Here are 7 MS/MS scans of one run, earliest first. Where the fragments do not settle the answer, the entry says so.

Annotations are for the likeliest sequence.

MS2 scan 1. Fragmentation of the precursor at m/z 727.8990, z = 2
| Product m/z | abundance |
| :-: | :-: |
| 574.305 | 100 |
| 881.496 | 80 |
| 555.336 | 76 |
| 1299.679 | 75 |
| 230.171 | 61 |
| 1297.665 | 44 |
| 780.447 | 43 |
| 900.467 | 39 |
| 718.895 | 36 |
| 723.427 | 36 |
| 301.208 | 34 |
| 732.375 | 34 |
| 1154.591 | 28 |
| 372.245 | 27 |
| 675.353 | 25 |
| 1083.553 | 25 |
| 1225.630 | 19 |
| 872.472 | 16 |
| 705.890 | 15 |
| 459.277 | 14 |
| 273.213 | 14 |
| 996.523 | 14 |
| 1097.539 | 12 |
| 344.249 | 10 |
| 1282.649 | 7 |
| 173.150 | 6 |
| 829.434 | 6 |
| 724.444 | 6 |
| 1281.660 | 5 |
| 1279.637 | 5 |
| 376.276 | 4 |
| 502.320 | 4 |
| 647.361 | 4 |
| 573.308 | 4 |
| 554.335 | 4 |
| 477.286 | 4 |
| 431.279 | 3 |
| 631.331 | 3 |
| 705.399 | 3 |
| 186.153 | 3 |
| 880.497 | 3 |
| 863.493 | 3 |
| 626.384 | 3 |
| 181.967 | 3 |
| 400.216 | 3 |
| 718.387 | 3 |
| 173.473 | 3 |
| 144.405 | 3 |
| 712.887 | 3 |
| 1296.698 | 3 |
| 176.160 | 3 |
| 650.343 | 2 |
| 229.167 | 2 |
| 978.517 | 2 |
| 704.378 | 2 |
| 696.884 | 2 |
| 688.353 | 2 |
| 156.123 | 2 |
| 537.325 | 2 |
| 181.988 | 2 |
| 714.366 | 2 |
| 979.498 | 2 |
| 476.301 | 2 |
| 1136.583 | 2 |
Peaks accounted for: no ion series assigned
Top hit: not identified

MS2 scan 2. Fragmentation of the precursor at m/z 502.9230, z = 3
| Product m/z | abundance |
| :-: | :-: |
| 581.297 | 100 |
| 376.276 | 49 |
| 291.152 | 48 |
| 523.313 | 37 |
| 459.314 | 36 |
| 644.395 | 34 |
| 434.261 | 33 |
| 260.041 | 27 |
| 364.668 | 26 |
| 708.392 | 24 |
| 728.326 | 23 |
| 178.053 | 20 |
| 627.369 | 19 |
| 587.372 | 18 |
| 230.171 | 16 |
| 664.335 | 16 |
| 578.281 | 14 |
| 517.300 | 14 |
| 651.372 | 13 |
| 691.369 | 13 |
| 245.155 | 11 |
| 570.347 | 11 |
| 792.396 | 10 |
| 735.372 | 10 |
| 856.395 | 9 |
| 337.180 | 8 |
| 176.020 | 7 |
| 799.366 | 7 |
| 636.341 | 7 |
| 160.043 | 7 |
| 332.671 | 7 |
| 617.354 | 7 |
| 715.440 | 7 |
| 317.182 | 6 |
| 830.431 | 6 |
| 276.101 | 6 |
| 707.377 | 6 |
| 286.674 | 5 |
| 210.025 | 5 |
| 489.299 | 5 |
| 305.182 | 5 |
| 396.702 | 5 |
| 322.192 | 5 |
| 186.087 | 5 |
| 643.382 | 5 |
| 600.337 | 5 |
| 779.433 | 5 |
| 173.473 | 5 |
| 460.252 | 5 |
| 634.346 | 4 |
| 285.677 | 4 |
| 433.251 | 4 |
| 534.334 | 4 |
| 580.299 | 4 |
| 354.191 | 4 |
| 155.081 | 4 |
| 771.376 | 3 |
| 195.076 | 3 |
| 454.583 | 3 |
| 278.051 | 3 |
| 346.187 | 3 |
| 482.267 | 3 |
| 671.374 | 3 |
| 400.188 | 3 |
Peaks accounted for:
  376.276 y1
  523.313 y2
  459.314 y2-64
  644.395 y4-64
  434.261 b2
  708.392 y4
  728.326 b4
  587.372 y3-64
  230.171 intact tag
  651.372 y3
  691.369 y4-17
  856.395 b6
  799.366 b5
  779.433 y5
  634.346 y3-17
  771.376 a5
  346.187 y4-17^2+
Top hit: [TMT6plex]-FGMM[Dioxidation]AGQM[Oxidation]K[TMT6plex]
Certainty: low
Other candidates: [TMT6plex]-FGM[Dioxidation]MAGQM[Oxidation]K[TMT6plex] (very low)
The doubt is over which residue is modified.

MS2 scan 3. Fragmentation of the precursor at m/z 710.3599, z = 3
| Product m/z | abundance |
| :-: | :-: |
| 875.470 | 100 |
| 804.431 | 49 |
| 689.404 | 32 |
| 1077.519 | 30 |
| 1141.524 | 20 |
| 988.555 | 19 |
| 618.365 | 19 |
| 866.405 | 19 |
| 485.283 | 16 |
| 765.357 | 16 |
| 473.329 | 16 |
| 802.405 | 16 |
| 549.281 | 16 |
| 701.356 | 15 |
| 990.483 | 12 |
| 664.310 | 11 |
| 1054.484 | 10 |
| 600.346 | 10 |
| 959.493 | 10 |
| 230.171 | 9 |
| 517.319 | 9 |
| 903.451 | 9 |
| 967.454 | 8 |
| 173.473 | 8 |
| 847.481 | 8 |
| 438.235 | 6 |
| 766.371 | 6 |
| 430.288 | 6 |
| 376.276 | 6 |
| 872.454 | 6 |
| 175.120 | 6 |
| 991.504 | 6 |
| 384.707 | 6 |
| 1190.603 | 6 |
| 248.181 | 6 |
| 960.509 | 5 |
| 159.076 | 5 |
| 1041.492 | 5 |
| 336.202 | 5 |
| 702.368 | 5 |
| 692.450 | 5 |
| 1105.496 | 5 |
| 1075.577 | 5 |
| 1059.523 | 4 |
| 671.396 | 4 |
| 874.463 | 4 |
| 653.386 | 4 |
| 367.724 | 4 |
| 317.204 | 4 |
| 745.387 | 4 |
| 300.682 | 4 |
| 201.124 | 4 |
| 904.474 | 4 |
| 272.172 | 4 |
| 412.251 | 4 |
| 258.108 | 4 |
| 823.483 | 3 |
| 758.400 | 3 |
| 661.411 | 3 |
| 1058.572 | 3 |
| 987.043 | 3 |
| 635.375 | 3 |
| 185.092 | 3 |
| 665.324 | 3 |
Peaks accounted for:
  875.470 b7
  804.431 b6
  689.404 b5
  1077.519 y11-64
  1141.524 y11
  988.555 b8
  618.365 b4
  866.405 y8
  485.283 y5-64
  765.357 y7
  802.405 y8-64
  549.281 y5
  701.356 y7-64
  990.483 y10-64
  664.310 y6
  1054.484 y10
  230.171 intact tag
  517.319 b3
  903.451 y9-64
  967.454 y9
  430.288 b2
  175.120 y1
  1190.603 y12-64
  1075.577 b9
  671.396 b5-18
  317.204 b1
  201.124 int LS
  258.108 int AN[Deamidated]A
  661.411 a5
Top hit: [TMT6plex]-SLSTAN[Deamidated]AISSTTTDGGLM[Oxidation]R
Certainty: very high
Other candidates: none in contention
Theoretical neutral mass: 2128.0521 Da

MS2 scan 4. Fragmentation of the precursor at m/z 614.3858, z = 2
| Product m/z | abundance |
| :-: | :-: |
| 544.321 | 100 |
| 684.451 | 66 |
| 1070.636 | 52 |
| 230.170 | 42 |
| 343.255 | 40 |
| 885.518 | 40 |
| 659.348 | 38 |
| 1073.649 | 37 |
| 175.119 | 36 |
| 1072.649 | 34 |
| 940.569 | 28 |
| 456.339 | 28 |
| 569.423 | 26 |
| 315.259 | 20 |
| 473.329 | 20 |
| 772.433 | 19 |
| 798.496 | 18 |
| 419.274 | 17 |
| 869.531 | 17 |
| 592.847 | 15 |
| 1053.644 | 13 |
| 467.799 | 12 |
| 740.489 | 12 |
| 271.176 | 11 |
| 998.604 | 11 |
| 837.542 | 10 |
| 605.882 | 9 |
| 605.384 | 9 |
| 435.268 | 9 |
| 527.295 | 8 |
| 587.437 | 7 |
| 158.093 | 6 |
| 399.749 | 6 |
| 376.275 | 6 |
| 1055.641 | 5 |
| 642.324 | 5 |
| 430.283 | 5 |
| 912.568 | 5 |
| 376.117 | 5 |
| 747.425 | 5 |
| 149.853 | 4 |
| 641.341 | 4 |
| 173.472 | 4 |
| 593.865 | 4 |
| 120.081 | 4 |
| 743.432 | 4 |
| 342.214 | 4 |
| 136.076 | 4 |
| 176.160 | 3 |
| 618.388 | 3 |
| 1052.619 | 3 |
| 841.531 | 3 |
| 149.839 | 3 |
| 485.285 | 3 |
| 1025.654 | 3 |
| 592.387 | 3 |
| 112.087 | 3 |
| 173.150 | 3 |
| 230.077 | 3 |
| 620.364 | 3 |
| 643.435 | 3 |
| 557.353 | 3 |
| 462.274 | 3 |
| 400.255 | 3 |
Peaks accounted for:
  544.321 y5
  684.451 b4
  230.170 intact tag
  343.255 b1
  885.518 y8
  659.348 y6
  175.119 y1
  940.569 b7
  456.339 b2
  569.423 b3
  315.259 a1
  772.433 y7
  798.496 b5
  869.531 b6
  1053.644 b8
  271.176 y2-17
  605.882 parent-18^2+ iso1
  605.384 parent-18^2+
  527.295 y5-17
  158.093 y1-17
  642.324 y6-17
  912.568 a7
  342.214 y3-17
  841.531 a6
  1025.654 a8
  112.087 Imm-R-17
  230.077 int N[Deamidated]N
Top hit: [TMT6plex]-ILLN[Deamidated]NAALR
Certainty: very high
Other candidates: none in contention
Theoretical neutral mass: 1226.7550 Da

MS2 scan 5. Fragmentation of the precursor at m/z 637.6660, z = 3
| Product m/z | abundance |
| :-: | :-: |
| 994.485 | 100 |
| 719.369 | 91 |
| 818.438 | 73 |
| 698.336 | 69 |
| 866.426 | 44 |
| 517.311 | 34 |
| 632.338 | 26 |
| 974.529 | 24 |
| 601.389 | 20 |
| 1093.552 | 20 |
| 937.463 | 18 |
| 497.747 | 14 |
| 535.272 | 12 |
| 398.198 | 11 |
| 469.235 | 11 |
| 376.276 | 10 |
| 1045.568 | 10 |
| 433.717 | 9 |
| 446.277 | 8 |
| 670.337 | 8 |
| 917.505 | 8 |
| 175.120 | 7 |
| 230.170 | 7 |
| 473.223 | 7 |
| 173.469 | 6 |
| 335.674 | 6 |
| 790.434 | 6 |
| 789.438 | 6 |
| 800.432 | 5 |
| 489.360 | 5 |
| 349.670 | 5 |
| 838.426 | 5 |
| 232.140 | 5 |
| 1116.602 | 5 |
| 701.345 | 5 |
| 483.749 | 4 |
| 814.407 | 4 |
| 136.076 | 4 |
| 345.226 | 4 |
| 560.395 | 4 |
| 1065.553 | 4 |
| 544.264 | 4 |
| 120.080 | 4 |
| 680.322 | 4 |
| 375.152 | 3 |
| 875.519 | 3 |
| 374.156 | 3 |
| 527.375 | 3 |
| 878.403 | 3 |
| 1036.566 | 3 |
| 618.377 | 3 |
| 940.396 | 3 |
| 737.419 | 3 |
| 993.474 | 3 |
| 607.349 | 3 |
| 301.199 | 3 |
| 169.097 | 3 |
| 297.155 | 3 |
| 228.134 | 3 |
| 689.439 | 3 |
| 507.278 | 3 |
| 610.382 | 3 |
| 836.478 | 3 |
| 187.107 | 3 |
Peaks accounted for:
  994.485 b7
  719.369 y7
  818.438 y8
  698.336 b3
  866.426 b5
  517.311 y5
  632.338 y6
  974.529 y10
  1093.552 b8
  937.463 b6
  535.272 b2
  1045.568 y11
  446.277 y4
  670.337 a3
  917.505 y9
  175.120 y1
  230.170 intact tag
  800.432 y8-18
  838.426 a5
  232.140 y2
  1116.602 y12
  136.076 Imm-Y
  345.226 y3
  1065.553 a8
  680.322 b3-18
  375.152 int SDAT
  169.097 int PA
  297.155 int PAAG
  228.134 int AGV
  507.278 a2
  187.107 int VS
Top hit: [TMT6plex]-W[Dioxidation]SYPAAGVVSDATLGR
Certainty: high
Other candidates: none in contention
Theoretical neutral mass: 1909.9737 Da

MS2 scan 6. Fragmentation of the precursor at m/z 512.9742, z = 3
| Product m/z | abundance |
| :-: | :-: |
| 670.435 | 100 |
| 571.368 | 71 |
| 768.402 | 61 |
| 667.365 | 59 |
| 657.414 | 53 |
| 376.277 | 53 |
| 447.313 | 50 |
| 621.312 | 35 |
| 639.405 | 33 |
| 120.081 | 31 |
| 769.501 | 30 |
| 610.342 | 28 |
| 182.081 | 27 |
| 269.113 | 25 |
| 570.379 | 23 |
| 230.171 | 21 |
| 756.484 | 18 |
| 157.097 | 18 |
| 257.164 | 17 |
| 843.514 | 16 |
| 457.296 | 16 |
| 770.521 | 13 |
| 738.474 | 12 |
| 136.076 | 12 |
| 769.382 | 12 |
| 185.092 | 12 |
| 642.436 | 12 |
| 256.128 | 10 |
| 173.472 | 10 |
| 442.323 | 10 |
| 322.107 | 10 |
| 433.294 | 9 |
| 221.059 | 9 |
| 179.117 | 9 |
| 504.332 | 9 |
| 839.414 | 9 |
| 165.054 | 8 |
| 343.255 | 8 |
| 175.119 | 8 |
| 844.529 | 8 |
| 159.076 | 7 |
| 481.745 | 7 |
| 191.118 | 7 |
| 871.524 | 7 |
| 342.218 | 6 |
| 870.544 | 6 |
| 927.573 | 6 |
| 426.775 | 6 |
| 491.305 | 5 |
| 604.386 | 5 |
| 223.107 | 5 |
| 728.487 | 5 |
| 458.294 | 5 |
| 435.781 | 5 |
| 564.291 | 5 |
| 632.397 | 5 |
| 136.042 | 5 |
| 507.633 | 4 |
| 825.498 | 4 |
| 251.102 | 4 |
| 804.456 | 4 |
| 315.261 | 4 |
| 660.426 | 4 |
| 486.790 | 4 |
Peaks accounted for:
  670.435 b4
  571.368 b3
  667.365 y4
  376.277 y1
  447.313 y2
  769.501 b5
  610.342 y3
  230.171 intact tag
  642.436 a4
  442.323 b2
  322.107 int TGM[Dioxidation]
  221.059 int GM[Dioxidation]
  343.255 b1
  159.076 int TG
  870.544 b6
  927.573 b7
  315.261 a1
Top hit: [TMT6plex]-LVEVVTGM[Dioxidation]AK[TMT6plex]
Certainty: high
Other candidates: none in contention
Theoretical neutral mass: 1535.8999 Da

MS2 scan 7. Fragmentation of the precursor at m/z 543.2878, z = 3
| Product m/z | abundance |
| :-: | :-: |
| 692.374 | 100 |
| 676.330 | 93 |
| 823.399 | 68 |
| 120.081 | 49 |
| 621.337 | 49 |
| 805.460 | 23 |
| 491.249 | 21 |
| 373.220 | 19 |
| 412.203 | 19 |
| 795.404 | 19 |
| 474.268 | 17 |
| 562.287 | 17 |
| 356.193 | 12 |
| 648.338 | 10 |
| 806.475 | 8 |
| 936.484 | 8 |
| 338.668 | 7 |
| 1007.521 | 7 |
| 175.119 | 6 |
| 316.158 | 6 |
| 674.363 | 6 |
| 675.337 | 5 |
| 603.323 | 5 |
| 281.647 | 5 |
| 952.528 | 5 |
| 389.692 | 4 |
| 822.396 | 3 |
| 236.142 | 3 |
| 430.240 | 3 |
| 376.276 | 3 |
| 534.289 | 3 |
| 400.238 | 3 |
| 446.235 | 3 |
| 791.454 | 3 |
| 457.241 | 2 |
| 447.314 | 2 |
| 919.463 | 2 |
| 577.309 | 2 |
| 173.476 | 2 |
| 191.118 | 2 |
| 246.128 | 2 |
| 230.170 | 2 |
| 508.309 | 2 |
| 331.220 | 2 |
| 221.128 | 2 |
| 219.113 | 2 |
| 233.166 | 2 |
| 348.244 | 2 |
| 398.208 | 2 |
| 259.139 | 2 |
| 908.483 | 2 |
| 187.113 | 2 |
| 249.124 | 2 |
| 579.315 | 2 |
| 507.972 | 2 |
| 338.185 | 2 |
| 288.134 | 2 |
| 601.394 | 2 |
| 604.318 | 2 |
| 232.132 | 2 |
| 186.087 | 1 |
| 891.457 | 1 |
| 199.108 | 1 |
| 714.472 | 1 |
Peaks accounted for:
  692.374 y6
  676.330 b4
  823.399 b5
  120.081 Imm-F
  621.337 y5
  805.460 y7
  491.249 b2
  373.220 y3
  795.404 a5
  474.268 y4
  562.287 b3
  356.193 y3-17
  648.338 a4
  936.484 b6
  1007.521 b7
  175.119 y1
  674.363 y6-18
  603.323 y5-18
  952.528 y8
  534.289 a3
  457.241 y4-17
  919.463 b6-17
  191.118 int AF-28
  230.170 intact tag
  331.220 b1
  221.128 int FT-28
  219.113 int AF
  259.139 y2-17
  908.483 a6
  187.113 y3^2+
  249.124 int FT
  186.087 int AN
  199.108 int TP
Top hit: [TMT6plex]-TC[Carbamidomethyl]ANFLAFTPTR
Certainty: very high
Other candidates: none in contention
Theoretical neutral mass: 1626.8391 Da

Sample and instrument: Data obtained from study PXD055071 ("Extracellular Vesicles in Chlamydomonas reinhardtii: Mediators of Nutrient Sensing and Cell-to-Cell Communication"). The sample was obtained from Chlamydomonas reinhardtii. Sample details: material: extracellular vesicles from culture medium. Proteins were subjected to digestion with trypsin. Data were collected with HCD fragmentation on Orbitrap Fusion.